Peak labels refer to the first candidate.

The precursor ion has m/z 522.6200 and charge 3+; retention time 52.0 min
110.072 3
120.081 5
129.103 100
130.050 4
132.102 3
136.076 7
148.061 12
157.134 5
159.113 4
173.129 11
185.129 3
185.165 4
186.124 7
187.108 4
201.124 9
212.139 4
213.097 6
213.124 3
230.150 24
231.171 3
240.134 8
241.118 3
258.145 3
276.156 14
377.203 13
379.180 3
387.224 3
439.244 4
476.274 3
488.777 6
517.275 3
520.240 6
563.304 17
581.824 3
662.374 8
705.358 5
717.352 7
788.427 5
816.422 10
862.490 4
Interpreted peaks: 120.081 = immonium F, 230.150 = a2, 240.134 = b2-H2O, 241.118 = b2-NH3, 258.145 = b2, 520.240 = b4, 705.358 = b6
Plausible peptides:
  KEFDGKSLVSVTKE-(amid), about even
Precursor neutral mass: 1564.838 Da

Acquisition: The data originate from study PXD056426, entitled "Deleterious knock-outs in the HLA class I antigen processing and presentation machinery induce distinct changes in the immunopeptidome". In terms of species, the sample is from Homo sapiens. Sample conditions: strain: HAP1; material: cultured cells; extract: HLA class I immunopeptides (W6/32 immunoprecipitation). The analysis was done without digesting the sample with a protease. Measured on Q Exactive HF (HCD).